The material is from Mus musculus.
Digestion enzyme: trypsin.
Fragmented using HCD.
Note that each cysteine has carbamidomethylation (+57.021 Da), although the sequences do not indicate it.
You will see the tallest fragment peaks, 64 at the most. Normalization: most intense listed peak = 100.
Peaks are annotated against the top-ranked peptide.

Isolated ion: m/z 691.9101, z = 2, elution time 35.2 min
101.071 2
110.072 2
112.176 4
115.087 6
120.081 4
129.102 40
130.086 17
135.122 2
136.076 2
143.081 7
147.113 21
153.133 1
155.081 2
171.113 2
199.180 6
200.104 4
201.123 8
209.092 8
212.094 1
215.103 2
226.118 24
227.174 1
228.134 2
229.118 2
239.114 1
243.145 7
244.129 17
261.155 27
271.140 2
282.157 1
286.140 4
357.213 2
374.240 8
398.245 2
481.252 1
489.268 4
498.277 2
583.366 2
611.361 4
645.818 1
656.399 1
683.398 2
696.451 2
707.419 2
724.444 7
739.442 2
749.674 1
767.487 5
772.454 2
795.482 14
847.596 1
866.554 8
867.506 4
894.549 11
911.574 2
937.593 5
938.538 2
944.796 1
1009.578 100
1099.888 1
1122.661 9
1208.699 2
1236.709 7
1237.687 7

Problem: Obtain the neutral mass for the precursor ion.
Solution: Taking the proton mass 1.00728 off the m/z and then multiplying by 2 gives 1381.806 Da.

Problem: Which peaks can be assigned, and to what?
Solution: 147.113 (y(1)+ +K); 261.155 (y(2)+ +N); 374.240 (y(3)+ +I); 489.268 (y(4)+ +D); 772.454 (y(7)+ +IAV); 143.081 (b(2)+ +AA); 200.104 (b(3)+ +G); 271.140 (b(4)+ +A); 498.277 (b(6)+ +AR); 611.361 (b(7)+ +I); 724.444 (b(8)+ +I); 795.482 (b(9)+ +A); 398.245 (b(9)++); 894.549 (b(10)+ +V); 1009.578 (b(11)+ +D); 1122.661 (b(12)+ +I); 1236.709 (b(13)+ +N); 129.102 (y(1)-H2O+); 130.086 (y(1)-NH3+); 243.145 (y(2)-H2O+); 244.129 (y(2)-NH3+); 357.213 (y(3)-NH3+); 481.252 (b(6)-NH3+); 707.419 (b(8)-NH3+); 115.087 (a(2)+); 583.366 (a(7)+); 696.451 (a(8)+); 767.487 (a(9)+); 866.554 (a(10)+); 683.398 (p-NH3++); 171.113 (internal AV); 199.180 (internal II-CO); 201.123 (internal DI-CO); 215.103 (internal VD); 227.174 (internal II); 228.134 (internal IN); 229.118 (internal DI); 286.140 (internal AVD)

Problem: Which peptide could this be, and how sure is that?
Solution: AAGAARIIAVDINK
Match confidence: 99%
Lower-ranked matches: -

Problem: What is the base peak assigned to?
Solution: m/z 1009.578 is due to b(11)+, that is, the first 11 residues (AAGAARIIAVD), charge 1+.

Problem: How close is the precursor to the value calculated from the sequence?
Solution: That is an error of +1.1 ppm, since the calculated m/z is 691.9094.